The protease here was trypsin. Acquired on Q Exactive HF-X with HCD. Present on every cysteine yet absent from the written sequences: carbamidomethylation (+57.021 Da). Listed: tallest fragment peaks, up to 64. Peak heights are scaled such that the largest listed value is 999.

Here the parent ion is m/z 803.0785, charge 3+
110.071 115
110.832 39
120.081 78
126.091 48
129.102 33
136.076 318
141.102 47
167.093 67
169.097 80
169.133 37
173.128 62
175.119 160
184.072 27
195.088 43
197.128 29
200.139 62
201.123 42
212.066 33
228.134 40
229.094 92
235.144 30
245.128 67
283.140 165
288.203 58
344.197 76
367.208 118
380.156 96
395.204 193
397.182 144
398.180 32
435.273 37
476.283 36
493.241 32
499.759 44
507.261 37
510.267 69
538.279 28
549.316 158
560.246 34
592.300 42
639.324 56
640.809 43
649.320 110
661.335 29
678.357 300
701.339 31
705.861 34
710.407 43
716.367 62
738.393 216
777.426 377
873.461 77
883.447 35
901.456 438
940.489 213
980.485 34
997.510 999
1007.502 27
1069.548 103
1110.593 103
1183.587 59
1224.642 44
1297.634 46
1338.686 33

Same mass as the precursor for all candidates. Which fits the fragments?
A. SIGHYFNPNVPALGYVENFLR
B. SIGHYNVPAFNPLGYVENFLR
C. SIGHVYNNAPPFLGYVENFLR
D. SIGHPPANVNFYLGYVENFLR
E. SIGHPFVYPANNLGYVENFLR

Answer: E
Counting the matched b and y ions gives 14 for A, 14 for B, 14 for C, 15 for D and 23 for E.

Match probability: 0.99
Assignments:
* 110.071 = imm(H)
* 120.081 = imm(F)
* 136.076 = imm(Y)
* 141.102 = int. PA-CO
* 167.093 = int. GH-CO
* 169.097 = int. PA
* 173.128 = a2
* 175.119 = y1
* 195.088 = int. GH
* 200.139 = int. NL-CO
* 201.123 = b2
* 228.134 = int. NL
* 229.094 = int. NN
* 245.128 = int. PF
* 283.140 = int. PAN
* 288.203 = y2
* 344.197 = int. PFV
* 367.208 = a4
* 395.204 = b4
* 397.182 = int. PANN
* 435.273 = y3
* 499.759 = b9++
* 507.261 = int. PFVY
* 510.267 = int. PANNL
* 549.316 = y4
* 592.300 = b11++
* 639.324 = b6
* 640.809 = b12-NH3++
* 649.320 = b12++
* 661.335 = y5-NH3
* 678.357 = y5
* 705.861 = b13++
* 738.393 = b7
* 777.426 = y6
* 873.461 = a8
* 883.447 = b8-H2O
* 901.456 = b8
* 940.489 = y7
* 997.510 = y8
* 1069.548 = b10
* 1110.593 = y9
* 1183.587 = b11
* 1224.642 = y10
* 1297.634 = b12
* 1338.686 = y11